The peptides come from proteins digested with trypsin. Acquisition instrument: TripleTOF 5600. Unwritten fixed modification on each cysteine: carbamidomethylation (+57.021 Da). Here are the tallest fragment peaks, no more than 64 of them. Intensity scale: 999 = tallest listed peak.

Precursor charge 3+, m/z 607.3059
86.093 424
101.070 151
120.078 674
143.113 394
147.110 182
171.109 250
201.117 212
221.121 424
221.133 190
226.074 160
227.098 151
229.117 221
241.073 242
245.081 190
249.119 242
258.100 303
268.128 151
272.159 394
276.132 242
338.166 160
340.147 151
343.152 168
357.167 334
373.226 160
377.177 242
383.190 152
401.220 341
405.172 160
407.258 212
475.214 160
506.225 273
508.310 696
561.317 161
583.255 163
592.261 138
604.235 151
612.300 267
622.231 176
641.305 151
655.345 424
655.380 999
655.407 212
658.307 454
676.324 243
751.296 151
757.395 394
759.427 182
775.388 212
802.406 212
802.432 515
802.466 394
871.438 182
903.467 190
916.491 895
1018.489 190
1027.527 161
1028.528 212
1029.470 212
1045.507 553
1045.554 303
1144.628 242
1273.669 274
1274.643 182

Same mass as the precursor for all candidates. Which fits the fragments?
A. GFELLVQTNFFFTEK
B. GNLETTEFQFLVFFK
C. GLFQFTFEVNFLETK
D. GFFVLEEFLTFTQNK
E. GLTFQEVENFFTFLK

Answer: E

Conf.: 99%
Peak labels: 86.093: imm. L/I; 101.070: imm. Q; 120.078: imm. F; 147.110: y1; 171.109: b2; 229.117: int(EV); 272.159: b3; 276.132: int(FQ); 401.220: b4-H2O; 405.172: int(FQE); 407.258: y3; 506.225: int(TFQE); 508.310: y4; 655.380: y5; 658.307: b6-H2O; 676.324: b6; 757.395: b7-H2O; 775.388: b7; 802.432: y6; 916.491: y7; 1018.489: b9; 1027.527: y8-H2O; 1028.528: y8-NH3; 1045.554: y8; 1273.669: y10